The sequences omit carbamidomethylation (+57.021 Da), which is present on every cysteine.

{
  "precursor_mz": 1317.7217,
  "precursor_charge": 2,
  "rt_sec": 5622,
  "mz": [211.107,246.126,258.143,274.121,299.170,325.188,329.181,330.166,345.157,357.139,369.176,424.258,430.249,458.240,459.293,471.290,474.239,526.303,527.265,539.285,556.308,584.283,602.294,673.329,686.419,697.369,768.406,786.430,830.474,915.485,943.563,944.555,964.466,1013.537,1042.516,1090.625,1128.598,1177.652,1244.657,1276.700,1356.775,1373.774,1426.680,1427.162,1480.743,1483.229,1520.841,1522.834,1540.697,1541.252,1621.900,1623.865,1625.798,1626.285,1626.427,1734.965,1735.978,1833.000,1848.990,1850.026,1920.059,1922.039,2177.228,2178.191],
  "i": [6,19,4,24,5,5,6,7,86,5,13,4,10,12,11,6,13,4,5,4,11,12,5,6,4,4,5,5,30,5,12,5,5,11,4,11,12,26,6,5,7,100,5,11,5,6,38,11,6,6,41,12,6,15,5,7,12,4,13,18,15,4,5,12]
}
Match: CLAIGSLANLTFPVSFLGSNLNVVK
Match probability: 99%
Bond coverage: 16 of 24 | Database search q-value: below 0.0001 | Species: Phaeodactylum tricornutum | Measured neutral mass: 2633.429 Da | Stretches of unproven order: C1-L2, G5-S6, P13-V14, G18-S19, N20-L21, N22-K25
Peaks accounted for:
1373.774 → y13
345.157 → b3
1621.900 → y15
1520.841 → y14
830.474 → y8
1177.652 → y11
274.121 → b2
246.126 → a2
1920.059 → y18
1848.990 → y17
584.283 → b6-H2O
458.240 → b4
943.563 → y9
1735.978 → y16 isotope
1013.537 → b10
459.293 → y4
1090.625 → y10
430.249 → a4
1734.965 → y16
1356.775 → y13-NH3
1244.657 → b12-NH3
329.181 → int NLT
602.294 → b6
786.430 → b8
299.170 → int LAN
768.406 → b8-H2O
2177.228 → y21
686.419 → y6
258.143 → int IGS
697.369 → b7-H2O

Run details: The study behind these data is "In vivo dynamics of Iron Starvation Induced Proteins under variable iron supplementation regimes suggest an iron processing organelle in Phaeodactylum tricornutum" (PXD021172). organism=Phaeodactylum tricornutum. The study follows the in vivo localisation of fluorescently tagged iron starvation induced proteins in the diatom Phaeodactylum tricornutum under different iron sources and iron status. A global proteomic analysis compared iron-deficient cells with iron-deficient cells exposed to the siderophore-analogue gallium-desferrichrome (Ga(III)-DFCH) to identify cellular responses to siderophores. Conditions of this sample: material: cells. Enzyme used for proteolysis: trypsin. The experiment used Q Exactive Plus as its mass spectrometer.